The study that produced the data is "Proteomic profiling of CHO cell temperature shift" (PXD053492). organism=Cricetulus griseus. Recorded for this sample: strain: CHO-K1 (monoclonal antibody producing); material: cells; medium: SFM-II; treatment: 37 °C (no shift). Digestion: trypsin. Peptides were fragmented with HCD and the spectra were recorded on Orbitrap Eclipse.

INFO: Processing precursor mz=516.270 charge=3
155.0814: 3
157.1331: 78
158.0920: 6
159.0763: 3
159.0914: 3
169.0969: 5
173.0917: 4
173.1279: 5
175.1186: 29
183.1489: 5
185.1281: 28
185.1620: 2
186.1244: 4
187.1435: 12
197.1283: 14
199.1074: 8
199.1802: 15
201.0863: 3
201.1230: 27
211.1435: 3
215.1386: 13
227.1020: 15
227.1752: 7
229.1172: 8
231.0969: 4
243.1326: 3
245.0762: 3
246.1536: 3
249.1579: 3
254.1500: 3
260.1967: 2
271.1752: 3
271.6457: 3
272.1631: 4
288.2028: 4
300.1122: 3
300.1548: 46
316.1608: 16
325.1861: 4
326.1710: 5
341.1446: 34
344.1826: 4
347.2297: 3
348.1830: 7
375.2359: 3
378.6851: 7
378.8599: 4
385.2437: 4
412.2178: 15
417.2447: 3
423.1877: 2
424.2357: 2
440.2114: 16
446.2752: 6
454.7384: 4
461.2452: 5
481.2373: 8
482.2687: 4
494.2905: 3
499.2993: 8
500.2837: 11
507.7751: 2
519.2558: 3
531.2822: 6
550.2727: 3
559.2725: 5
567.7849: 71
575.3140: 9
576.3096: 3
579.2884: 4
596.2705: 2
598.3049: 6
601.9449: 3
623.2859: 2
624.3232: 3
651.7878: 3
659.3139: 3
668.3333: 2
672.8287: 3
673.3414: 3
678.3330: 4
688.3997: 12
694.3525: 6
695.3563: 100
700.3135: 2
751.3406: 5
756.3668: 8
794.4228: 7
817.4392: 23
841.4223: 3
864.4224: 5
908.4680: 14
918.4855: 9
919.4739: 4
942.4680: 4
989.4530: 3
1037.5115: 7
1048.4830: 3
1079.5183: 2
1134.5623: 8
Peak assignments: 157.1331 [a2]; 158.0920 [y1-17]; 175.1186 [y1]; 183.1489 [internal-IP-28]; 185.1281 [b2]; 197.1283 [internal-VP]; 199.1074 [internal-PE-28]; 201.1230 [internal-ID-28]; 211.1435 [internal-IP]; 227.1020 [internal-PE]; 229.1172 [internal-ID]; 246.1536 [y2]; 272.1631 [a3]; 300.1548 [b3]; 326.1710 [internal-DIP]; 341.1446 [internal-PEN]; 348.1830 [y6^2+]; 440.2114 [internal-PENV]; 454.7384 [y8^2+]; 461.2452 [y4]; 519.2558 [y9^2+]; 559.2725 [y10-17^2+]; 567.7849 [y10^2+]; 598.3049 [y5]; 624.3232 [y11^2+]; 672.8287 [y12-18^2+]; 678.3330 [y6-17]; 695.3563 [y6]; 794.4228 [y7]; 908.4680 [y8]; 1037.5115 [y9]; 1134.5623 [y10]
Leading candidate: AIDIPENVPHSQAR, 99%
Modifications: none; Formula: C66H107N21O22; Calculated mass: 1545.7900 Da; Intensity explained: 62%; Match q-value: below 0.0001; Observed mass: 1545.788 Da; Residues the ladder does not order: A1-I2, S11-Q12